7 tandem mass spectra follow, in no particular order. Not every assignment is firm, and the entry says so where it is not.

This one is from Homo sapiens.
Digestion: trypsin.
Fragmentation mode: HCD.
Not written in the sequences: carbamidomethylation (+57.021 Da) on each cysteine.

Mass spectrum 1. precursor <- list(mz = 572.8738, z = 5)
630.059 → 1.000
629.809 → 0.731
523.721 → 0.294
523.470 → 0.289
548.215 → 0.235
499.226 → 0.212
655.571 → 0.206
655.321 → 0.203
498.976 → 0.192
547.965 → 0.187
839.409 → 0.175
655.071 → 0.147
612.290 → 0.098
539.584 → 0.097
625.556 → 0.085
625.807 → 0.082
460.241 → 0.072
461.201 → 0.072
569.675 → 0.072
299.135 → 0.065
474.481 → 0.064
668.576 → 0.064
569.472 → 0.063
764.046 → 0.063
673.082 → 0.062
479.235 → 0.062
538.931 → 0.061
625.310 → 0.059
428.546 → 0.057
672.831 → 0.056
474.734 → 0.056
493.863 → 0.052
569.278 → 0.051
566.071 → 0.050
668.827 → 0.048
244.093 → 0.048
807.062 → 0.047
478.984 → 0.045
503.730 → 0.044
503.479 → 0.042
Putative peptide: GDATPEGEKATEKENGDKSEAQKPSEK
How sure: possible
Competing matches: none close
Neutral mass: 2859.333 Da
Annotated peaks: [(244.093, "b3"), (460.241, "y4"), (569.278, "p-H2O^5"), (569.472, "p-NH3^5"), (569.675, "p-NH3^5 M+1"), (764.046, "y21+++"), (807.062, "y22+++"), (839.409, "y23+++")]

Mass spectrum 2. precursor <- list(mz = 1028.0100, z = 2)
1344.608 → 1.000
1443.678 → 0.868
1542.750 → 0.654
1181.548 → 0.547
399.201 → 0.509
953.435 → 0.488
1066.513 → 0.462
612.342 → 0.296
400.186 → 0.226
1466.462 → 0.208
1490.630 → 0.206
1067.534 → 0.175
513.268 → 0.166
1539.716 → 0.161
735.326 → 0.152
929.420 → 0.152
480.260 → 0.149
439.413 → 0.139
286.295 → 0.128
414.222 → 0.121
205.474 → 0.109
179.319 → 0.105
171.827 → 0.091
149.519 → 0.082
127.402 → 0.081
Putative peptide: GAQ[Deamidated]AAIVVYDITNEESFAR
How sure: probable
Competing matches: none close
Monoisotopic mass: 2053.9956 Da; From protein: Ras-related protein Rab-5A (RAB5A, P20339); Neutral mass: 2054.005 Da
Annotated peaks: [(400.186, "b5"), (480.260, "y4"), (513.268, "b6"), (612.342, "b7"), (953.435, "y8"), (1066.513, "y9"), (1181.548, "y10"), (1344.608, "y11"), (1443.678, "y12"), (1542.750, "y13")]

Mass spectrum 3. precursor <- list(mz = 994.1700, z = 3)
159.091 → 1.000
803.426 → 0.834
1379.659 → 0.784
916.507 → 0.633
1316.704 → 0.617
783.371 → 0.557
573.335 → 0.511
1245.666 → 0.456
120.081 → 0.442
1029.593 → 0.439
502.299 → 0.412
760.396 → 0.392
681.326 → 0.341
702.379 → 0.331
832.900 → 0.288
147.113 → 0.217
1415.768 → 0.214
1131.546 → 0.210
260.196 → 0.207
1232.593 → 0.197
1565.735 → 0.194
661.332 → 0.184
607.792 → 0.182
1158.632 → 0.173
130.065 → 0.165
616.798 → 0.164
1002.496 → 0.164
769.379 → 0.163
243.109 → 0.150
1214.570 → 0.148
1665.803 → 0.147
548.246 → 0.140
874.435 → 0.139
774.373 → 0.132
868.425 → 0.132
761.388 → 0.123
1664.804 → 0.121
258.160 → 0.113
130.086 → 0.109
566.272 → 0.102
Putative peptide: RFEDIVNQETFWVASEILTEANQLK
How sure: confident
Competing matches: none close
Monoisotopic mass: 2979.4978 Da; From protein: Rap guanine nucleotide exchange factor 6 (RAPGEF6, Q8TEU7); Neutral mass: 2979.488 Da
Annotated peaks: [(120.081, "imm(F)"), (130.086, "y1-NH3"), (147.113, "y1"), (159.091, "imm(W)"), (243.109, "NQ internal"), (260.196, "y2"), (502.299, "y4"), (548.246, "b4"), (566.272, "b9++"), (573.335, "y5"), (607.792, "b10-H2O++"), (616.798, "b10++"), (661.332, "b5"), (681.326, "b11-H2O++"), (702.379, "y6"), (760.396, "b6"), (774.373, "b12-H2O++"), (783.371, "b12++"), (803.426, "y7"), (832.900, "b13++"), (868.425, "b14++"), (874.435, "b7"), (916.507, "y8"), (1002.496, "b8"), (1029.593, "y9"), (1131.546, "b9"), (1158.632, "y10"), (1214.570, "b10-H2O"), (1232.593, "b10"), (1245.666, "y11"), (1316.704, "y12"), (1379.659, "b11"), (1415.768, "y13"), (1565.735, "b12"), (1664.804, "b13"), (1665.803, "b13 M+1")]

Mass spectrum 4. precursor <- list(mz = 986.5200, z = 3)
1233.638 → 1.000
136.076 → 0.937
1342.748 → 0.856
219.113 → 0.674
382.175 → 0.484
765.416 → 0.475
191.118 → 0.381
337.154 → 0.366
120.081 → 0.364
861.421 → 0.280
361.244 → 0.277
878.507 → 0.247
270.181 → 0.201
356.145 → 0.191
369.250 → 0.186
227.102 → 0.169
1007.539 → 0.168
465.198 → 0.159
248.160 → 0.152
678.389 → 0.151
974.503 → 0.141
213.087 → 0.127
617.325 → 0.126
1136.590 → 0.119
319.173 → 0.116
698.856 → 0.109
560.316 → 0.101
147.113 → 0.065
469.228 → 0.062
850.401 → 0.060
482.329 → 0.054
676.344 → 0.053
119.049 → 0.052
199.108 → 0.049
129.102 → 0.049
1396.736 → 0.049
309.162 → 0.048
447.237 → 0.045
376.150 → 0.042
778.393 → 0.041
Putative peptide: PKVLVSYKGENKAFYPEEISSMVLTK
How sure: probable
Competing matches: none close
Monoisotopic mass: 2956.5620 Da; From protein: Heat shock 70 kDa protein 1-like (HSPA1L, P34931); Neutral mass: 2956.538 Da
Annotated peaks: [(120.081, "imm(F)"), (129.102, "y1-H2O"), (136.076, "imm(Y)"), (147.113, "y1"), (191.118, "AF-CO internal"), (199.108, "PE-CO internal"), (219.113, "AF internal"), (227.102, "PE internal"), (248.160, "y2"), (356.145, "PEE internal"), (361.244, "y3"), (382.175, "AFY internal"), (469.228, "PEEI internal"), (617.325, "y11++"), (678.389, "y6"), (698.856, "y12++"), (765.416, "y7"), (878.507, "y8"), (1007.539, "y9"), (1136.590, "y10"), (1233.638, "y11")]

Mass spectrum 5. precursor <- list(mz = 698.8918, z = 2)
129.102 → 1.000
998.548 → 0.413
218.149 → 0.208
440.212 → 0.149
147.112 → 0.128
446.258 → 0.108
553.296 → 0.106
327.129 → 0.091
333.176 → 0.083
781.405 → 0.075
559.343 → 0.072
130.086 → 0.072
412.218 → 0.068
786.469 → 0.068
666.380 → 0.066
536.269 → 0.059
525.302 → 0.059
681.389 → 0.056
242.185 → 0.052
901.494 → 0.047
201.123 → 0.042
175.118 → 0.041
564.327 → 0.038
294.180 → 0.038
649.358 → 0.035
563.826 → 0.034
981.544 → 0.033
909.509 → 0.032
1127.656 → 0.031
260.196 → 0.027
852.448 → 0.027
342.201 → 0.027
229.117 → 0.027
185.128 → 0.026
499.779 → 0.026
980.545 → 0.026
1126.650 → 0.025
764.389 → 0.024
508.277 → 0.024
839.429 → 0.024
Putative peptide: [Acetyl]-DIKPDNLLLDAK
How sure: probable
Competing matches: none close
Monoisotopic mass: 1395.7609 Da; From protein: Serine/threonine-protein kinase 38-like (STK38L, Q9Y2H1); Neutral mass: 1395.769 Da
Annotated peaks: [(129.102, "y1-H2O"), (130.086, "y1-NH3"), (147.112, "y1"), (201.123, "y2-NH3"), (218.149, "y2"), (327.129, "PDN internal"), (333.176, "y3"), (342.201, "LLD internal"), (440.212, "PDNL internal"), (446.258, "y4"), (499.779, "y9++"), (553.296, "PDNLL internal"), (559.343, "y5"), (563.826, "y10++"), (564.327, "y10++ M+1"), (666.380, "PDNLLL internal"), (786.469, "y7"), (901.494, "y8"), (980.545, "y9-H2O"), (998.548, "y9"), (1126.650, "y10"), (1127.656, "y10 M+1")]

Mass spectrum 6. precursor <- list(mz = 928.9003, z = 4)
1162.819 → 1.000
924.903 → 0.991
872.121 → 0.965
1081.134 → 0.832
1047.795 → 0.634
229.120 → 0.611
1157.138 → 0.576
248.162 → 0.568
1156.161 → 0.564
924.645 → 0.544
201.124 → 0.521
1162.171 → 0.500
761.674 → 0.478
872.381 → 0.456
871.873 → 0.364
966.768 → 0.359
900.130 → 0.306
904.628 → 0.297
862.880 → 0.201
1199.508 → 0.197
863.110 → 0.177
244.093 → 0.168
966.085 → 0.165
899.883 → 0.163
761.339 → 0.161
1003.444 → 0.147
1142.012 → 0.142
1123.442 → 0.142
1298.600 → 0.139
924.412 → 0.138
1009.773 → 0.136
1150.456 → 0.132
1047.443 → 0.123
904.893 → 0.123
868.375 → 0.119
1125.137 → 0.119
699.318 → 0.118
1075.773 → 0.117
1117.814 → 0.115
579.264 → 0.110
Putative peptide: VENETDEGDKAQDGENEKNSEKEQDSEVSEDTK
How sure: probable
Competing matches: none close
Monoisotopic mass: 3711.5627 Da; From protein: SWI/SNF complex subunit SMARCC1 (SMARCC1, Q92922); Neutral mass: 3711.572 Da
Annotated peaks: [(201.124, "a2"), (229.120, "b2"), (248.162, "y2"), (579.264, "y5"), (699.318, "y18+++"), (761.339, "y20+++"), (862.880, "y15++"), (871.873, "y31++++"), (872.121, "y31++++ M+1"), (924.645, "p-NH3++++"), (924.903, "p-NH3++++ M+1"), (1047.443, "y28+++"), (1081.134, "y29+++"), (1162.171, "y31+++")]

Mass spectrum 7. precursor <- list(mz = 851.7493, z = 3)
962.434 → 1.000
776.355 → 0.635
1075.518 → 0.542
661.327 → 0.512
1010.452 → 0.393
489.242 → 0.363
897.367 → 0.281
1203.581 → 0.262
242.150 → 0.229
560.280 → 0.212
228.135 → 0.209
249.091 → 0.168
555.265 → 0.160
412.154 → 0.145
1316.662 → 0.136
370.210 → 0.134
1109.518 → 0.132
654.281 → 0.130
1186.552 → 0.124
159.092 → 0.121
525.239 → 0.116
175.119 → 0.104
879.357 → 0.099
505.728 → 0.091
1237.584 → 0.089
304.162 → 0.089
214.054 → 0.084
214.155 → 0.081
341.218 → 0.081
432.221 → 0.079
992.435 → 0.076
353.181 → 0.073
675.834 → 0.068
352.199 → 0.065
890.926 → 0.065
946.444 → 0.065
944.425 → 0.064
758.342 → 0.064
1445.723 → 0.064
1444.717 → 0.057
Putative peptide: TM[Oxidation]YLEDQIVQLQLWDTAGQER
How sure: confident
Competing matches: none close
Monoisotopic mass: 2552.2217 Da; From protein: Ras-related protein Rab-41 (RAB41, Q5JT25); Neutral mass: 2552.226 Da
Annotated peaks: [(159.092, "imm(W)"), (175.119, "y1"), (214.155, "QI-CO internal"), (228.135, "VQ internal"), (242.150, "QI internal"), (249.091, "b2"), (304.162, "y2"), (341.218, "QIV internal"), (370.210, "QLQ internal"), (412.154, "b3"), (432.221, "y3"), (489.242, "y4"), (525.239, "b4"), (560.280, "y5"), (654.281, "b5"), (661.327, "y6"), (758.342, "y7-H2O"), (776.355, "y7"), (879.357, "b7-H2O"), (897.367, "b7"), (944.425, "y8-H2O"), (962.434, "y8"), (992.435, "b8-H2O"), (1010.452, "b8"), (1075.518, "y9"), (1109.518, "b9"), (1186.552, "y10-NH3"), (1203.581, "y10"), (1237.584, "b10"), (1316.662, "y11"), (1444.717, "y12"), (1445.723, "y12 M+1")]